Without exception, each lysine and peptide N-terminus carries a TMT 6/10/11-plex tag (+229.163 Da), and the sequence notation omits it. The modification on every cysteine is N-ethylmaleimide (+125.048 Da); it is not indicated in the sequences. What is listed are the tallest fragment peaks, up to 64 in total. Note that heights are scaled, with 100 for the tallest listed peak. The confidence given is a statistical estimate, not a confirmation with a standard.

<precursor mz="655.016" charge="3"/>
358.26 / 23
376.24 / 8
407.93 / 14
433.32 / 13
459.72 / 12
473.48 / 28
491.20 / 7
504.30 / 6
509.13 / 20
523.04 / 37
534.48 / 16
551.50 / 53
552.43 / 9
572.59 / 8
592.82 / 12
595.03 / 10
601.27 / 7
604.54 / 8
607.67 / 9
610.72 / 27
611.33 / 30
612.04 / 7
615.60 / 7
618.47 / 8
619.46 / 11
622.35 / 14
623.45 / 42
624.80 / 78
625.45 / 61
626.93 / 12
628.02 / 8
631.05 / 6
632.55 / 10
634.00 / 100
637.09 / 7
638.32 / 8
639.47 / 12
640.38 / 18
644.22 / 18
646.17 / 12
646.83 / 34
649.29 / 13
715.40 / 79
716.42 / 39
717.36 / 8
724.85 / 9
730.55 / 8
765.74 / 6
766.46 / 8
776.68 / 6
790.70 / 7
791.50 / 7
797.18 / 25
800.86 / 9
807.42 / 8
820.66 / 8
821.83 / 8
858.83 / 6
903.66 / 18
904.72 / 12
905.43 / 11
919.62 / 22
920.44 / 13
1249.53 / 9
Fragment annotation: y5 715.40, b10²⁺ 624.80, b9²⁺ 551.50, y5 M+1 716.42, b8²⁺ 523.04, b7²⁺ 473.48, y1-H2O or y5²⁺ 358.26, y7 919.62, b6²⁺ 407.93, p-H2O³⁺ 649.29, y7 M+1 920.44, y2 433.32, y11²⁺ 639.47, y1 376.24, y4 618.47, b12²⁺ 730.55, y4-NH3 601.27, b13²⁺ 765.74, y3 504.30
Interpretation: TM(+15.99)AHAGMVGFPNAGK [0.75]; else TMAHAGM(+15.99)VGFPNAGK [0.20]
Source protein: Mitochondrial ribosome-associated GTPase 2 (Mtg2, A2AFK4) | Residues: 222-236 | Protein's organism: Mus musculus | Precursor neutral mass: 1962.026 Da

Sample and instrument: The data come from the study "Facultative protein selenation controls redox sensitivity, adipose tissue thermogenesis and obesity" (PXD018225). Biological source: Mus musculus. For digestion, trypsin was used. The peptide ions were fragmented by CID; the mass spectrometer was LTQ Orbitrap Velos. Fragment m/z values are accurate only to about 0.5.